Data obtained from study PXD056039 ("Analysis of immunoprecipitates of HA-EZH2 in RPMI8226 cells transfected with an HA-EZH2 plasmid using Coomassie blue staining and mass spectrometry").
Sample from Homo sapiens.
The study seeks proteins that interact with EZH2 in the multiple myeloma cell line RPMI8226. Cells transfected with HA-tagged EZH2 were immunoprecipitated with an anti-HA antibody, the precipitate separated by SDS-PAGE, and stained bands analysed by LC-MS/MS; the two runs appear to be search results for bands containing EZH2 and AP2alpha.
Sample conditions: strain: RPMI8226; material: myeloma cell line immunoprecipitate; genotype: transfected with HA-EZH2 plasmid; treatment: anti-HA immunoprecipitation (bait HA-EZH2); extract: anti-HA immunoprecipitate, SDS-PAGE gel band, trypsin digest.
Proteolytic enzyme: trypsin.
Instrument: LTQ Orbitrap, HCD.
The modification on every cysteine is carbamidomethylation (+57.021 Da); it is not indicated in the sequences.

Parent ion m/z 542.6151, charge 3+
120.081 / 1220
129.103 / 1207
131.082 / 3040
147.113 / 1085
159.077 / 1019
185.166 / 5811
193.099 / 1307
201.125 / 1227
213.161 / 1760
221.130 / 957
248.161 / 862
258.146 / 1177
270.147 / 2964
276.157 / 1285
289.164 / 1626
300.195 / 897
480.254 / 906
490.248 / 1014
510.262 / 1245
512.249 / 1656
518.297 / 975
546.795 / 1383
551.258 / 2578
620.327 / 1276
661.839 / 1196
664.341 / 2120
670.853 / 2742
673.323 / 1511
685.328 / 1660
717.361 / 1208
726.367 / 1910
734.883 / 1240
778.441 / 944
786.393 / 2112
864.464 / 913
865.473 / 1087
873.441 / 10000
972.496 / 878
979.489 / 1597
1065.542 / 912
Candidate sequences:
  KYDAANVSLIFDNR: 90%
PTMs: none
Calculated mass: 1624.8209 Da
Intensity explained: 16%
Source protein: KICSTOR subunit 2 (KICS2, Q96MD2)
Protein positions: 307-320
Observed mass: 1624.823 Da
Identified fragments: 289.164 is y2, 551.258 is y4, 664.341 is y5, 864.464 is y7, 726.367 is b13²⁺, 717.361 is b13-H2O²⁺, 120.081 is immonium F
Apparently also in the isolation window: LVSLYFDTK, charge 2, m/z 543.30; its peaks: 147.113 is y1, 213.161 is b2, 248.161 is y2, 300.195 is b3, 510.262 is y4, 673.323 is y5, 873.441 is y7